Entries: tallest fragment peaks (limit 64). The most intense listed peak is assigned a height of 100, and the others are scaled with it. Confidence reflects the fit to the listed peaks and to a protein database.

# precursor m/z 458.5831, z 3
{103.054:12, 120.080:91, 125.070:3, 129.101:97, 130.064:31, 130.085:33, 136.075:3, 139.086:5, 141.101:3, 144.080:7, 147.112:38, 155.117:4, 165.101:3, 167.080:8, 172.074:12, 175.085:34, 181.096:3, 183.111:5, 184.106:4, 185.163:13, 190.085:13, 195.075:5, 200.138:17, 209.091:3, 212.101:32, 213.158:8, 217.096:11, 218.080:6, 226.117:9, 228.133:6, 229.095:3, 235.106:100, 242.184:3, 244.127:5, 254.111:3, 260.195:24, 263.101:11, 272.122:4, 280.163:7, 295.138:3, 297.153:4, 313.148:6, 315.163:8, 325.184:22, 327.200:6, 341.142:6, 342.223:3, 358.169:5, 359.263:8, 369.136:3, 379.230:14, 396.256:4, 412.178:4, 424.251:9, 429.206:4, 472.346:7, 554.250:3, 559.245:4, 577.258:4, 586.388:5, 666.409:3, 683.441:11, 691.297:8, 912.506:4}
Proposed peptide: DFAKDNPNLVIK - confident, 99%
PTMs: none; Chemical formula: C62H100N16O19; Calculated monoisotopic mass: 1372.7351 Da; Matched intensity: 71%; Cleavages seen: 9 of 11; Protein: Large ribosomal subunit protein uL10 (rplJ, P41103); Protein positions: 95-106; Organism: Streptomyces coelicolor
Annotated peaks: 120.080 [imm. F]; 129.101 [y1-18]; 130.085 [y1-17]; 147.112 [y1]; 184.106 [internal-NP-28]; 185.163 [internal-LV-28]; 200.138 [internal-AK]; 212.101 [internal-NP]; 213.158 [internal-LV]; 228.133 [internal-NL]; 235.106 [a2]; 242.184 [y2-18]; 244.127 [internal-KD]; 260.195 [y2]; 263.101 [b2]; 315.163 [internal-AKD]; 325.184 [internal-PNL]; 327.200 [internal-NLV]; 342.223 [y6^2]; 358.169 [internal-KDN]; 359.263 [y3]; 424.251 [internal-PNLV]; 429.206 [internal-AKDN]; 472.346 [y4]; 559.245 [b5-18]; 577.258 [b5]; 586.388 [y5]; 666.409 [y6-17]; 683.441 [y6]; 691.297 [b6]; 912.506 [y8]

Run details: Organism: Streptomyces coelicolor A3(2). Sample details: strain: A3(2); material: 70S ribosome fraction; genotype: wild type; treatment: untreated. Digestion of the proteins employed trypsin. MS/MS on Q Exactive, fragmentation by HCD.